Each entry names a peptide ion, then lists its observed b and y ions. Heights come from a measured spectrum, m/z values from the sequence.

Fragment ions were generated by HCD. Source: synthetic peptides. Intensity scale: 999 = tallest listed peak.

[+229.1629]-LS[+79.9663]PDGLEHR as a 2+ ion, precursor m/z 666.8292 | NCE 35
175.119 859 y1
312.178 819 y2
343.254 280 b1
441.220 50 y3
510.253 160 b2
611.326 999 y5
722.332 170 b4
823.406 779 y7
892.438 140 b6
1021.480 80 b7

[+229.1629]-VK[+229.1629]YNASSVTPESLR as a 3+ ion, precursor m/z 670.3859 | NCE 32
175.119 999 y1
288.203 70 y2
301.169 60 y5^2+
329.239 230 b1
343.752 330 b2^2+
375.235 669 y3
425.284 190 b3^2+
482.305 849 b4^2+
517.824 559 b5^2+
561.340 519 b6^2+
601.330 589 y5
604.856 839 b7^2+
654.390 589 b8^2+
702.378 380 y6
704.914 939 b9^2+
801.446 160 y7
817.961 200 b11^2+
840.960 180 y13^2+
861.477 90 b12^2+
888.479 310 y8
918.019 200 b13^2+
963.603 50 b4
975.511 300 y9
1046.548 170 y10
1323.654 80 y12

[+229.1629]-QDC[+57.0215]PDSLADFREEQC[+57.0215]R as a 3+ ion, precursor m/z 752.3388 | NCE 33
120.081 200 immonium F
175.119 290 y1
335.150 70 y2
358.229 160 b1
439.201 40 y6^2+
463.208 140 y3
473.256 460 b2
512.735 999 y7^2+
570.249 10 y8^2+
592.251 130 y4
633.286 430 b3
662.309 40 y10^2+
705.825 320 y11^2+
721.293 220 y5
811.865 60 y13^2+
832.383 20 b12^2+
845.366 330 b5
891.880 150 y14^2+
896.904 30 b13^2+
932.398 190 b6
949.394 30 y15^2+
1024.463 60 y7
1045.482 60 b7
1116.519 40 b8
1231.546 140 b9

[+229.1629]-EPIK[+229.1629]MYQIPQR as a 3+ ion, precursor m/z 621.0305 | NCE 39
175.119 699 y1
359.213 979 b1
400.230 529 y3
456.266 90 b2
463.807 450 b4^2+
513.314 150 y4
529.328 450 b5^2+
569.350 110 b3
610.859 440 b6^2+
641.373 120 y5
646.871 150 y8^2+
674.889 949 b7^2+
703.413 50 y9^2+
731.431 180 b8^2+
751.939 999 y10^2+
804.436 180 y6
843.986 60 b10^2+
935.477 170 y7
1348.770 60 b7

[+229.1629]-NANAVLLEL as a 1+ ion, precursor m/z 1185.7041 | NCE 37
344.213 330 b1
415.250 250 b2
529.293 709 b3
600.330 999 b4
699.399 739 b5
812.483 330 b6
925.567 70 b7
1054.609 30 b8

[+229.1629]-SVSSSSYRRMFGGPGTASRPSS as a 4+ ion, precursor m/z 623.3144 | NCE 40
106.050 89 y1
193.082 119 y2
290.135 611 y3
317.202 268 b1
413.893 268 b9^3+
416.271 373 b2
430.217 283 y9^2+
446.236 149 y4
457.573 60 b10^3+
503.303 358 b3
506.596 75 b11^3+
525.603 89 b12^3+
533.268 626 y5
542.285 134 b8^2+
544.610 179 b13^3+
576.286 45 y16^3+
590.335 343 b4
595.968 149 b15^3+
604.305 879 y6
605.297 283 y17^3+
629.651 239 b16^3+
634.308 60 y18^3+
653.330 164 b17^3+
682.341 283 b18^3+
692.329 89 y20^3+
704.344 104 y14^2+
705.353 447 y7
725.352 104 y21^3+
734.374 89 b19^3+
762.374 999 y8
859.427 239 y9
916.448 89 y10
927.462 75 b7
973.470 134 y11
1023.007 75 b18^2+
1120.538 75 y12

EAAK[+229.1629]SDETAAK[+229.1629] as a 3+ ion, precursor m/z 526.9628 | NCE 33
201.087 90 b2
272.124 70 b3
376.276 470 y1
447.313 999 y2
518.350 639 y3
619.398 410 y4
629.382 130 b4
654.382 110 y8^2+
689.901 250 y9^2+
748.440 170 y5
831.441 100 b6
950.499 100 y7

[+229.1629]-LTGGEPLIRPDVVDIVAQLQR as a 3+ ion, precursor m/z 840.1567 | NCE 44
175.119 559 y1
303.178 100 y2
343.254 390 b1
414.259 40 y7^2+
416.262 80 y3
444.302 150 b2
501.323 110 b3
544.320 60 y4
558.345 310 b4
583.858 70 b9^2+
615.357 120 y5
687.387 999 b5
689.898 330 b11^2+
714.426 100 y6
739.432 100 b12^2+
784.440 170 b6
788.967 50 b13^2+
811.473 30 y14^2+
827.510 619 y7
846.480 809 b14^2+
897.524 250 b7
903.022 100 b15^2+
916.541 110 y16^2+
942.537 140 y8
952.556 50 b16^2+
988.075 40 b17^2+
1010.608 80 b8
1038.084 20 y19^2+
1041.605 120 y9
1088.608 40 y20^2+
1140.674 300 y10
1255.700 50 y11
1352.753 350 y12
1691.953 20 b14